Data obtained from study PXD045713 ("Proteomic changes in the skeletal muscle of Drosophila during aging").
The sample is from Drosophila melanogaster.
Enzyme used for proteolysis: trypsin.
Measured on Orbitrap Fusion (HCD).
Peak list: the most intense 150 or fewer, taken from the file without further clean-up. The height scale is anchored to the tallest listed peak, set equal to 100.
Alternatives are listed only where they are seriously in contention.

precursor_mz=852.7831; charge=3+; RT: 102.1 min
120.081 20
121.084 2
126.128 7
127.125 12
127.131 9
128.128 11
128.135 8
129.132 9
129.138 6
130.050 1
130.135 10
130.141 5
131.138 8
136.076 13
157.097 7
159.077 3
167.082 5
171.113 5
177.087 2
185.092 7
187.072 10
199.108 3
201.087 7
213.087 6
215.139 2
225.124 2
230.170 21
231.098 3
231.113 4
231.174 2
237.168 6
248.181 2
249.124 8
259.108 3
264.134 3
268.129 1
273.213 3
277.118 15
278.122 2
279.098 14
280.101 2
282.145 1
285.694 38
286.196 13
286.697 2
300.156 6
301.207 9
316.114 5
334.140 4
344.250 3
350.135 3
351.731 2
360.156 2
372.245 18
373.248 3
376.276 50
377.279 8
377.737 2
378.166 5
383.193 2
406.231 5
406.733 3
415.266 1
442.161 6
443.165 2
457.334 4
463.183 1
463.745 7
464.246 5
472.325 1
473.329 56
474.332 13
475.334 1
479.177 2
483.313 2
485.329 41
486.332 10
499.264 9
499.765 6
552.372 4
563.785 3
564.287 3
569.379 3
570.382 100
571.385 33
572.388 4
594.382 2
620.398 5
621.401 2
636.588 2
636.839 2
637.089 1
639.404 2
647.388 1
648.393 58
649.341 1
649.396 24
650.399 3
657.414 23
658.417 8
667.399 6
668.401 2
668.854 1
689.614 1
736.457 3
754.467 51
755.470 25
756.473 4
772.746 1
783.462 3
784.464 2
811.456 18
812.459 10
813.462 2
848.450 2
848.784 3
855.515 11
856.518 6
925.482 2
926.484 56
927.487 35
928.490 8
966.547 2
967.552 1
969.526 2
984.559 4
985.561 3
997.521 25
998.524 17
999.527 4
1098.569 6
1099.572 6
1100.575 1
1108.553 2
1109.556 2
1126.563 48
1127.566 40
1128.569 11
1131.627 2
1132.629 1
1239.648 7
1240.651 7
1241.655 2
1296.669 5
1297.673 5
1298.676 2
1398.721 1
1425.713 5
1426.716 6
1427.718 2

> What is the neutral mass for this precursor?
2555.327 Da [(m/z − 1.00728) × 3].

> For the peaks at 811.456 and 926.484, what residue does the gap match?
The gap comes to 115.028. The residue that fits is aspartate (D), residue mass 115.027.

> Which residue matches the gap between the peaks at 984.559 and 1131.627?
Subtraction gives 147.068, which matches the residue mass of phenylalanine (F) (147.068).

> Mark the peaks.
376.276: y1; 473.329: y2; 237.168: y2²⁺; 570.382: y3; 285.694: y3²⁺; 657.414: y4; 754.467: y5; 377.737: y5²⁺; 855.515: y6; 984.559: y7; 1131.627: y8; 301.207: b1; 372.245: b2; 485.329: b3; 648.393: b4; 811.456: b5; 926.484: b6; 997.521: b7; 1126.563: b8; 1239.648: b9; 1296.669: b10; 1425.713: b11; 552.372: y3-H2O; 639.404: y4-H2O; 736.457: y5-H2O; 966.547: y7-H2O; 1108.553: b8-H2O; 273.213: a1; 344.250: a2; 457.334: a3; 620.398: a4; 783.462: a5; 969.526: a7; 1098.569: a8; 157.097: int(PS-CO); 159.077: int(DA-CO); 167.082: int(PS-H2O); 171.113: int(LG); 185.092: int(PS); 187.072: int(DA); 199.108: int(TP); 201.087: int(AE); 213.087: int(ET-H2O); 231.098: int(ET); 249.124: int(EF-CO); 259.108: int(EF-H2O); 264.134: int(PSP-H2O); 277.118: int(EF); 279.098: int(YD); 282.145: int(PSP); 300.156: int(ELG); 316.114: int(DAE); 334.140: int(GEF); 350.135: int(YDA); 360.156: int(FET-H2O); 378.166: int(FET); 383.193: int(TPSP); 442.161: int(YYD); 463.183: int(GEFE); 479.177: int(YDAE); 120.081: imm F; 136.076: imm Y; 230.170: intact tag; 126.128: reporter; 127.125: reporter; 127.131: reporter; 128.128: reporter; 128.135: reporter; 129.132: reporter; 129.138: reporter; 130.135: reporter; 130.141: reporter; 131.138: reporter; 121.084: imm F isotope; 231.174: intact tag isotope; 278.122: int(EF) isotope; 280.101: int(YD) isotope; 286.196: y3²⁺ isotope; 286.697: y3²⁺ 2nd isotope; 373.248: b2 isotope; 377.279: y1 isotope; 443.165: int(YYD) isotope; 474.332: y2 isotope; 475.334: y2 2nd isotope; 486.332: b3 isotope; 571.385: y3 isotope; 572.388: y3 2nd isotope; 621.401: a4 isotope; 649.396: b4 isotope; 650.399: b4 2nd isotope; 658.417: y4 isotope; 755.470: y5 isotope; 756.473: y5 2nd isotope; 784.464: a5 isotope; 812.459: b5 isotope; 813.462: b5 2nd isotope; 856.518: y6 isotope; 927.487: b6 isotope; 928.490: b6 2nd isotope; 967.552: y7-H2O isotope; 985.561: y7 isotope; 998.524: b7 isotope; 999.527: b7 2nd isotope; 1099.572: a8 isotope; 1100.575: a8 2nd isotope; 1109.556: b8-H2O isotope; 1127.566: b8 isotope; 1128.569: b8 2nd isotope; 1132.629: y8 isotope; 1240.651: b9 isotope; 1241.655: b9 2nd isotope; 1297.673: b10 isotope; 1298.676: b10 2nd isotope; 1426.716: b11 isotope; 1427.718: b11 2nd isotope

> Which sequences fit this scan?
[TMT6plex]-AALYYDAELGEFETPSPPK[TMT6plex]
Certainty: secure

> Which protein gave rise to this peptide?
NADH dehydrogenase [ubiquinone] 1 alpha subcomplex subunit 9, mitochondrial (CG6020-RA, A0A024E3A5), residues 386 to 404 (other genes whose proteins hold it: 2).

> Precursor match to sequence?
Theoretical m/z 852.7806; mass error +2.9 ppm.

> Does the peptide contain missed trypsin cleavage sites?
No site was missed.

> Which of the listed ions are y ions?
y1, y2, y3, y4, y5, y6, y7 and y8.